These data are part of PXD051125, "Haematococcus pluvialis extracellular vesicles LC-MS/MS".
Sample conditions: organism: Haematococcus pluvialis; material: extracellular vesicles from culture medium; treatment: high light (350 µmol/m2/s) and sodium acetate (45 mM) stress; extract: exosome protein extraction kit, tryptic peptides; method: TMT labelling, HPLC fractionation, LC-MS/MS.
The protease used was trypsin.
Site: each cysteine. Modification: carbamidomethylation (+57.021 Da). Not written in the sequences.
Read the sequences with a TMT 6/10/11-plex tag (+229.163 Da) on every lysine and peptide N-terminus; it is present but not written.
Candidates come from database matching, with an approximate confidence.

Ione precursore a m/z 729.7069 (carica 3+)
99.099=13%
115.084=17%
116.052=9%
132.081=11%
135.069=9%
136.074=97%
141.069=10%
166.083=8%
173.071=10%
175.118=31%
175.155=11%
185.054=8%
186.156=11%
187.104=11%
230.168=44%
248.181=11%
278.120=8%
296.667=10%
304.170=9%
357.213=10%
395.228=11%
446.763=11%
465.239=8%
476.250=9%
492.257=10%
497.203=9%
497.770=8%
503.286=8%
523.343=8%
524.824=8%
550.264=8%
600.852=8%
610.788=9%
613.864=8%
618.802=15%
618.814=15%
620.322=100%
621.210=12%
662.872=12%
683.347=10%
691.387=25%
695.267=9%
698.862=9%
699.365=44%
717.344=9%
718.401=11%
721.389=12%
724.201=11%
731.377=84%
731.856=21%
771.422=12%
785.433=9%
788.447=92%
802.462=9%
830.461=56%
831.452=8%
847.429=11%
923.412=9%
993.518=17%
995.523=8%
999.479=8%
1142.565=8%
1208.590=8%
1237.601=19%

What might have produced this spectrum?
FDQPLYNEYPNNSK 0.99

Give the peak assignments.
  620.322 b3+
  136.074 Imm-Y
  788.447 y5+
  830.461 b5+
  230.168 tag ion
  699.365 b4-H2O+
  691.387 y4+
  993.518 b6+
  771.422 y5-NH3+
  492.257 b2+
  802.462 a5+
  476.250 y6++